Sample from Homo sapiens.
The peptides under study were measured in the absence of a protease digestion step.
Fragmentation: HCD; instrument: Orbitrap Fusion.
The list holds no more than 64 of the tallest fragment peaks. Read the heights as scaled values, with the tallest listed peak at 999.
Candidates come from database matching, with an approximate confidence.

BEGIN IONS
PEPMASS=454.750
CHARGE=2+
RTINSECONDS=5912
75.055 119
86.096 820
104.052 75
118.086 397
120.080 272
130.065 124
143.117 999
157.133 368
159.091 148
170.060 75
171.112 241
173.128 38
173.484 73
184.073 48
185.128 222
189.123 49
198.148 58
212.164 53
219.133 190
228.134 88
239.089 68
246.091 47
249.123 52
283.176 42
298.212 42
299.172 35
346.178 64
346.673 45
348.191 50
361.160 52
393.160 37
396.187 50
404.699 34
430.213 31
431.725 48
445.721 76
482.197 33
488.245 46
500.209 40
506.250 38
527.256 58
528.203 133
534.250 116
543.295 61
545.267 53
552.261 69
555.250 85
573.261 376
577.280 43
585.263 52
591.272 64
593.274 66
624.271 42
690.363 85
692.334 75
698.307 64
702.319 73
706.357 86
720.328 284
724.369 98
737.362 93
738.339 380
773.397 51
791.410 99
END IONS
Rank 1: AIIGGMFTV
Match probability: 99%
Modifications: none
Elemental formula: C42H69N9O11S
Intensity explained: 39%
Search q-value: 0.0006
Protein: Endoplasmic reticulum-Golgi intermediate compartment protein 3 (ERGIC3, Q9Y282)
Location: 350-358
Species: Homo sapiens
Assignments: 86.096: immonium L/I, 104.052: immonium M, 118.086: y(1), 120.080: immonium F, 157.133: a(2), 185.128: b(2), 219.133: y(2), 228.134: internal IGG, 246.091: internal GGM, 298.212: b(3), 348.191: y(3)-H2O, 393.160: internal GGMF, 543.295: b(6), 593.274: y(6)-H2O, 690.363: b(7), 706.357: y(7)-H2O, 724.369: y(7), 773.397: b(8)-H2O, 791.410: b(8)